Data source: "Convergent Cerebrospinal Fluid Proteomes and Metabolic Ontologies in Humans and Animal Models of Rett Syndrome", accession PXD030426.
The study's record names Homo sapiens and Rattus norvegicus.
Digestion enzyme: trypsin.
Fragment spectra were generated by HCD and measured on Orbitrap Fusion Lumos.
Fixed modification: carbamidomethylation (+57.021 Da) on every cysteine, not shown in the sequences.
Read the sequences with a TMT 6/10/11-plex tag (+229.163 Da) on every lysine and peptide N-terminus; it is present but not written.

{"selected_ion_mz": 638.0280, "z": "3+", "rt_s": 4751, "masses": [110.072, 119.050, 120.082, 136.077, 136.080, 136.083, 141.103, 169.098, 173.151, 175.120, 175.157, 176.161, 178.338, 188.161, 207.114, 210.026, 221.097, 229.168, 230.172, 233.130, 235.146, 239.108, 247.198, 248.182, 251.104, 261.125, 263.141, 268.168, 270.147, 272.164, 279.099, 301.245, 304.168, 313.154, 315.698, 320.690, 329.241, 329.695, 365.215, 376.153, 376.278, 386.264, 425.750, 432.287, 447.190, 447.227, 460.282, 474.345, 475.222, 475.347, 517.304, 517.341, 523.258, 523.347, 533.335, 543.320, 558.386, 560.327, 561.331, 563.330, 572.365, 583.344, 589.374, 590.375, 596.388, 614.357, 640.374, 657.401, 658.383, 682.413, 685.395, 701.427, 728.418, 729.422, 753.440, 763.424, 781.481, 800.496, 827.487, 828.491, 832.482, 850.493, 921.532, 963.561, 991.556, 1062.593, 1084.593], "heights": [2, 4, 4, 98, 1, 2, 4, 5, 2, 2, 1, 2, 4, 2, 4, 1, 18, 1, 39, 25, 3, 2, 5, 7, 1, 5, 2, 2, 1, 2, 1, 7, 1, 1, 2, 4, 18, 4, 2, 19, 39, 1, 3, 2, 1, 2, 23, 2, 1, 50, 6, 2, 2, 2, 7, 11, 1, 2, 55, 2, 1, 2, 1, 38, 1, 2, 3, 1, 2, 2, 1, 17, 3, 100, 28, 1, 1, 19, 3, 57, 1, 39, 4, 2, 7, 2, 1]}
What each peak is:
  376.278 y1 +K
  475.347 y2 +V
  590.375 y3 +D
  753.440 y4 +Y
  850.493 y5 +P
  425.750 y5++
  921.532 y6 +A
  1084.593 y7 +Y
  329.241 b1 +V
  460.282 b2 +M
  561.331 b3 +T
  658.383 b4 +P
  729.422 b5 +A
  828.491 b6 +V
  991.556 b7 +Y
  1062.593 b8 +A
  572.365 y3-H2O
  832.482 y5-H2O
  543.320 b3-H2O
  640.374 b4-H2O
  301.245 a1
  432.287 a2
  533.335 a3
  701.427 a5
  800.496 a6
  963.561 a7
  141.103 int. PA-CO
  169.098 int. PA
  233.130 int. PY-CO
  235.146 int. VY-CO
  251.104 int. YD-CO
  261.125 int. PY
  263.141 int. VY
  268.168 int. PAV
  270.147 int. TPA
  279.099 int. YD
  376.153 int. PYD
  447.190 int. APYD
  475.222 int. PYDV
  136.077 immonium Y
  230.172 whole tag
Peptide: VMTPAVYAPYDVK (prob. 99%)
Mass error: +2.1 ppm | Bond coverage: 12 of 12 | Source protein: Neural cell adhesion molecule L1-like protein (CHL1, O00533) | Measured neutral mass: 1911.062 Da